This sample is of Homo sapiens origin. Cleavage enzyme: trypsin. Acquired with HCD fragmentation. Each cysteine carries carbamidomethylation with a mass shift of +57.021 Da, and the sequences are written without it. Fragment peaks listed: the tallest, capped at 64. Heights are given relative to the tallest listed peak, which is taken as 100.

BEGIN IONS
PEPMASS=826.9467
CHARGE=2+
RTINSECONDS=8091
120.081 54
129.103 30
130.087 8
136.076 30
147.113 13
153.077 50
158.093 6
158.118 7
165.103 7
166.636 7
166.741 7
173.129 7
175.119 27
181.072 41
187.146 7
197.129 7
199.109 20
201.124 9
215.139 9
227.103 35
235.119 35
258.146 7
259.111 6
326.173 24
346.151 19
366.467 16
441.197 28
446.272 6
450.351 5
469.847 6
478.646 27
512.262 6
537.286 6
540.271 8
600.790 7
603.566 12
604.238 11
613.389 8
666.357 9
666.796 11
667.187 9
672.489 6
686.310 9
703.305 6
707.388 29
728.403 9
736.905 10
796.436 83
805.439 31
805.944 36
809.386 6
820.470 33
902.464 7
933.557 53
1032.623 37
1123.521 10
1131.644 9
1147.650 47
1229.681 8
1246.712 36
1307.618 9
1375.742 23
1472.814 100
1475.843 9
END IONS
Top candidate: (carb)-HPEVDVLINFASLR (99%)
PTMs: carbamylation on the N-terminus
Calculated mass: 1651.8682 Da
Mass error: +6.4 ppm
Share of listed intensity explained: 54%
Taxon: Homo sapiens
Measured neutral mass: 1651.879 Da
Order not fixed by the main ion series: P2-E3, N9-F10, A11-L13
Identified fragments: 120.081 = F immonium, 153.077 = a1, 158.093 = y1-NH3, 173.129 = int(SL-CO), 175.119 = y1, 181.072 = b1, 199.109 = int(PE-CO), 201.124 = int(SL), 227.103 = int(PE), 326.173 = int(PEV), 441.197 = int(PEVD), 446.272 = y4, 540.271 = int(PEVDV), 707.388 = y6, 728.403 = y13-NH3++, 736.905 = y13++, 820.470 = y7, 933.557 = y8, 1032.623 = y9, 1147.650 = y10, 1229.681 = y11-NH3, 1246.712 = y11, 1472.814 = y13